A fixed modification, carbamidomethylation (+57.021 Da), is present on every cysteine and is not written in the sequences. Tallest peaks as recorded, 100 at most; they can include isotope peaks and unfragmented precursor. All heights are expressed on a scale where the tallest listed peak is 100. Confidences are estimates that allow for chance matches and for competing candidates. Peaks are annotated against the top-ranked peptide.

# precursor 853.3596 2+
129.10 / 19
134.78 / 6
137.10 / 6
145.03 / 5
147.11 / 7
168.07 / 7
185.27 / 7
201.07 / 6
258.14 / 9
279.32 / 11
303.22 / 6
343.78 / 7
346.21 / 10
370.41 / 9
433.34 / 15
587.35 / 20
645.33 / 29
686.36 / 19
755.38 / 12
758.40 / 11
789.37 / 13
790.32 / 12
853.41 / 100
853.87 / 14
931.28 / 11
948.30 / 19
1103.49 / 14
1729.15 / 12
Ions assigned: 147.11 y1 | 346.21 y3 | 645.33 y7 | 1103.49 y11 | 948.30 b8 | 129.10 y1-H2O | 258.14 y2-NH3 | 931.28 b8-NH3
Best match: KDDDEDDDIGGNAAQK - 0.90
PTMs: none; Elemental formula: C66H104N20O33; Precursor mass error: -1.7 ppm; Cleavages seen: 5 of 15; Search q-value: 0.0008; Order not shown by the fragments: K1-E5, G10-A13, A14-Q15

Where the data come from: Sample source (organism): Mytilus edulis. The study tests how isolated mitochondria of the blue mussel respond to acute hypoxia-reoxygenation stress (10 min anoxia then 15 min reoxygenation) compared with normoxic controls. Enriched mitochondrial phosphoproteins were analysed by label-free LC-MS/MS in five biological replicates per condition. Sample details: material: digestive gland mitochondria; extract: phosphoprotein enrichment; treatment: normoxic control. The proteins were cleaved with trypsin. Recorded on Q Exactive.